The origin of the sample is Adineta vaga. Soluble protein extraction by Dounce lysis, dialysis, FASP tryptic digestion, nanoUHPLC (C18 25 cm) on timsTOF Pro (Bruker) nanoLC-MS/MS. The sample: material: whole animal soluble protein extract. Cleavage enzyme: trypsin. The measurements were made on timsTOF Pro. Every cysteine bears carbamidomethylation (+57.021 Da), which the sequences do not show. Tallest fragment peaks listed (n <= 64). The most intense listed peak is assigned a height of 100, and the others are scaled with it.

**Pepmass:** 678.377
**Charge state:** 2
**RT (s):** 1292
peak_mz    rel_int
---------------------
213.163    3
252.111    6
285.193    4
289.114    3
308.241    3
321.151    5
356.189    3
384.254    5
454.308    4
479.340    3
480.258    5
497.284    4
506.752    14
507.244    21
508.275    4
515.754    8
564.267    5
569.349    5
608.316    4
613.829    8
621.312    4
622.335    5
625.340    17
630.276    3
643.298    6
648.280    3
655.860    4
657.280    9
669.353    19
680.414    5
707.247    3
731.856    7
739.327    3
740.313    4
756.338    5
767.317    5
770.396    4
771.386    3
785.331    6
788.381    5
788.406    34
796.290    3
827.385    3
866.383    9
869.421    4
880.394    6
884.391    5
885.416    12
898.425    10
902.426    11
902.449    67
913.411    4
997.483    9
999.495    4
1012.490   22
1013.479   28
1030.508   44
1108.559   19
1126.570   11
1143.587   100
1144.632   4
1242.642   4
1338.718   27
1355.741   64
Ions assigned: 497.28 y4, 625.34 y5 +Q, 788.41 y6 +Y, 902.45 y7 +N, 1030.51 y8 +Q, 515.75 y8++, 1143.59 y9 +L, 1242.64 y10 +V, 213.16 b2 +IV, 454.31 b4 +LQ, 480.26 y4-NH3, 608.32 y5-NH3, 771.39 y6-NH3, 885.42 y7-NH3, 1013.48 y8-NH3, 507.24 y8-NH3++, 1126.57 y9-NH3, 1355.74 parent, 252.11 int NH
Suggested sequence: IVLQNYQNHVK (prob. 0.99)
Measured neutral mass: 1354.739 Da